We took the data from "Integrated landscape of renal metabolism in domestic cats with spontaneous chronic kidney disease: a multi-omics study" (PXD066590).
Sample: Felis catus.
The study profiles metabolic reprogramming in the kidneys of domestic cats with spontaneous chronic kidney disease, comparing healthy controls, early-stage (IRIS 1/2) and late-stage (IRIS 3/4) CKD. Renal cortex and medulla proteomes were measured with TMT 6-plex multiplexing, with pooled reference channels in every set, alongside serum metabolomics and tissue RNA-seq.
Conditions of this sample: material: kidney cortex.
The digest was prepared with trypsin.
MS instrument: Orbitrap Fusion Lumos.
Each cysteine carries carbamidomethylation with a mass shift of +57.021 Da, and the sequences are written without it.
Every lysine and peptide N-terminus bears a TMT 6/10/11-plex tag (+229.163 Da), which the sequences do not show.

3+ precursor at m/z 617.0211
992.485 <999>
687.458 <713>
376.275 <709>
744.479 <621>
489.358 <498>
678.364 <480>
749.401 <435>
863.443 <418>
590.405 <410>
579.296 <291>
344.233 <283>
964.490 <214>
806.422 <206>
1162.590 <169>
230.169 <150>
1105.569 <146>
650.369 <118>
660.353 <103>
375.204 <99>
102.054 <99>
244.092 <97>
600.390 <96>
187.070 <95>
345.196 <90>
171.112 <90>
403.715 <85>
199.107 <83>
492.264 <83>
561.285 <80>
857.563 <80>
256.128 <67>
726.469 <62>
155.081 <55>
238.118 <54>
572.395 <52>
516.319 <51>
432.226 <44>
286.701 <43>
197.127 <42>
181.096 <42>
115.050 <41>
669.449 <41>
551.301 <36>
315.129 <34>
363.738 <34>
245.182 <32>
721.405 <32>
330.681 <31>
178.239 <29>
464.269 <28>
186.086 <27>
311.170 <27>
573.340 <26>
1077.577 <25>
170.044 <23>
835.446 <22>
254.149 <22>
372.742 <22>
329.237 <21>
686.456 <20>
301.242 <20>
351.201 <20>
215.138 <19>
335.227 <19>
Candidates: {"DFSVAGGELGPTLK": 0.99}
Modified residues: only the fixed ones
Chemical formula: C78[13C]8H139N17[15N]2O25
Calculated monoisotopic mass: 1848.0399 Da
Bond coverage: 13 of 13
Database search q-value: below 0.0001
Protein match: Long-chain-fatty-acid--CoA ligase ACSBG1 (ACSBG1, A0ABI7Z3X1)
Position in protein: 756-769
Measured neutral mass: 1848.041 Da
Order taken from the database: none
Marked peaks: 376.28 = y1, 489.36 = y2, 245.18 = y2++, 590.41 = y3, 687.46 = y4, 344.23 = y4++, 744.48 = y5, 372.74 = y5++, 857.56 = y6, 345.20 = b1, 492.26 = b2, 579.30 = b3, 678.36 = b4, 749.40 = b5, 806.42 = b6, 863.44 = b7, 992.49 = b8, 1105.57 = b9, 1162.59 = b10, 572.40 = y3-H2O, 286.70 = y3-H2O++, 669.45 = y4-H2O, 335.23 = y4-H2O++, 726.47 = y5-H2O, 363.74 = y5-H2O++, 561.29 = b3-H2O, 660.35 = b4-H2O, 464.27 = a2, 551.30 = a3, 650.37 = a4, 721.41 = a5, 835.45 = a7, 964.49 = a8, 1077.58 = a9, 115.05 = internal GG, 155.08 = internal GP, 171.11 = internal VA, 181.10 = internal PT-H2O, 186.09 = internal AGG, 187.07 = internal GE, 197.13 = internal TL-H2O, 199.11 = internal PT, 215.14 = internal TL, 238.12 = internal GPT-H2O, 244.09 = internal GGE, 256.13 = internal GPT, 315.13 = internal AGGE, 102.05 = imm(E), 230.17 = cleaved tag